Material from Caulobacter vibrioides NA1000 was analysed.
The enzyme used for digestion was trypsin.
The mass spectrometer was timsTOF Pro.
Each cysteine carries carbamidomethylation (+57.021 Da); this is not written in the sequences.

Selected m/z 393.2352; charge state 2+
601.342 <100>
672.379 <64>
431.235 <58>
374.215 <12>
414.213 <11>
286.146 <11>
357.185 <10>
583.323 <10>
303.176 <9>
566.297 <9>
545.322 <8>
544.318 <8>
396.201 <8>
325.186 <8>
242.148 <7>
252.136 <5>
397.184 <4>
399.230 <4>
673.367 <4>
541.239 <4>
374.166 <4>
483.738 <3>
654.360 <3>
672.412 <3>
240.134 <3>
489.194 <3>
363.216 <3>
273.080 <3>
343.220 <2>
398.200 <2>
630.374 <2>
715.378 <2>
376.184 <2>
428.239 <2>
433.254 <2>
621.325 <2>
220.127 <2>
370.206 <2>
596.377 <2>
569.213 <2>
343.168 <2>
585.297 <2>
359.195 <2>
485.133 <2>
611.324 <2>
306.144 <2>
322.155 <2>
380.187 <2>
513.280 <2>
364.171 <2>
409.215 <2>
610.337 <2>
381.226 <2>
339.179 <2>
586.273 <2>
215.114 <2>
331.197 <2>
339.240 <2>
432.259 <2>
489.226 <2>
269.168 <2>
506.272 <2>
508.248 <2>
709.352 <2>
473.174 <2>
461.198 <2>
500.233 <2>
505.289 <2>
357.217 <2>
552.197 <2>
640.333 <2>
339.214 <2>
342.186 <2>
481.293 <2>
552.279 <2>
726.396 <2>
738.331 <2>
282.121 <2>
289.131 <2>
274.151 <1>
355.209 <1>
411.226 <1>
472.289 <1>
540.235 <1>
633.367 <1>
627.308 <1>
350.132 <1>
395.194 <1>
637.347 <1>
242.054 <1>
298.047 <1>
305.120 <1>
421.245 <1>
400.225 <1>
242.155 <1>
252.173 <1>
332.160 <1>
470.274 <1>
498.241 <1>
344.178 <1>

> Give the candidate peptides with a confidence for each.
LAGLGAGAR (secure, 99%)

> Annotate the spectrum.
242.148 (b3) | 286.146 (y3-NH3) | 303.176 (y3) | 357.185 (y4-NH3) | 374.215 (y4) | 414.213 (y5-NH3) | 431.235 (y5) | 544.318 (y6) | 601.342 (y7) | 672.379 (y8)

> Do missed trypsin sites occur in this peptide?
The peptide contains none.